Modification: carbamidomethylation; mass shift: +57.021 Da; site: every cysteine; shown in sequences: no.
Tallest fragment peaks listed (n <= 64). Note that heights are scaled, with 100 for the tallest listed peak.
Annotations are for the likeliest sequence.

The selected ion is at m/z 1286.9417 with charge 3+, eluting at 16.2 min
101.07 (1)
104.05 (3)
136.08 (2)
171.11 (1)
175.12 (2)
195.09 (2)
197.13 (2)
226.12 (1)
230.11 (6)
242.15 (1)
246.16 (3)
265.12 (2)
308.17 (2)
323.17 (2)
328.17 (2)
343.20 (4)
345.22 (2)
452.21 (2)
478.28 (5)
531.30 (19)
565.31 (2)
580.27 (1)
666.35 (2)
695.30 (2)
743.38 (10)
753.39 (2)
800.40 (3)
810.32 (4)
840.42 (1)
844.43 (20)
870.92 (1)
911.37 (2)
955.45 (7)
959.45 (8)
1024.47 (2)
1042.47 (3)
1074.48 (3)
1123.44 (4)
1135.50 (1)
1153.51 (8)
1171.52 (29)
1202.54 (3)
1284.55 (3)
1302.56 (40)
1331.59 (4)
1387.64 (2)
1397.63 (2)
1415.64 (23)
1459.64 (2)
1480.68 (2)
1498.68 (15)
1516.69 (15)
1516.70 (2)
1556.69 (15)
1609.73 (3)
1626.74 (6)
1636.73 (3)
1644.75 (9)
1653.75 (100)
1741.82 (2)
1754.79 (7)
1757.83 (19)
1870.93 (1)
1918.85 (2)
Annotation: 175.12 is y1 +R, 246.16 is y2 +A, 345.22 is y3 +V, 531.30 is y4 +W, 743.38 is y6 +PD, 844.43 is y7 +T, 959.45 is y8 +D, 1074.48 is y9 +D, 1202.54 is y10 +Q, 1331.59 is y11 +E, 1459.64 is y12 +Q, 1556.69 is y13 +P, 1653.75 is y14 +P, 1754.79 is y15 +T, 195.09 is b2 +HG, 308.17 is b3 +I, 478.28 is b5 +GL, 565.31 is b6 +S, 666.35 is b7 +T, 753.39 is b8 +S, 840.42 is b9 +S, 955.45 is b10 +D, 1042.47 is b11 +S, 1171.52 is b12 +E, 1302.56 is b13 +M, 1415.64 is b14 +I, 1516.69 is b15 +T, 1644.75 is b16 +Q, 1757.83 is b17 +L, 1870.93 is b18 +L, 1636.73 is y14-NH3, 1024.47 is b11-H2O, 1153.51 is b12-H2O, 1284.55 is b13-H2O, 1397.63 is b14-H2O, 1498.68 is b15-H2O, 1626.74 is b16-H2O, 1387.64 is a14, 171.11 is internal-GI, 226.12 is internal-PQ, 230.11 is internal-TQ, 242.15 is internal-QL, 265.12 is internal-YT, 323.17 is internal-PPQ, 343.20 is internal-ITQ, 452.21 is internal-PPQE, 580.27 is internal-PPQEQ, 695.30 is internal-PPQEQD, 101.07 is Q immonium, 104.05 is M immonium, 136.08 is Y immonium
Match: HGIGLSTSSDSEMITQLLAYTPPQEQDDTPDWVAR [0.99]
Modifications: none
Elemental formula: C166H256N44O60S
Calculated mass: 3857.8054 Da
Share of listed intensity explained: 94%
Bond coverage: 30 of 34
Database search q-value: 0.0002
Neutral mass: 3857.803 Da
Order taken from the database: H1-G2, G4-L5, A19-Y20, P30-D31

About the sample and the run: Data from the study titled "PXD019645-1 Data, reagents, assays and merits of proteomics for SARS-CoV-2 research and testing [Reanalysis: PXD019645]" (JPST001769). Proteolysis was carried out with trypsin. The measurements were made on Orbitrap Fusion Lumos.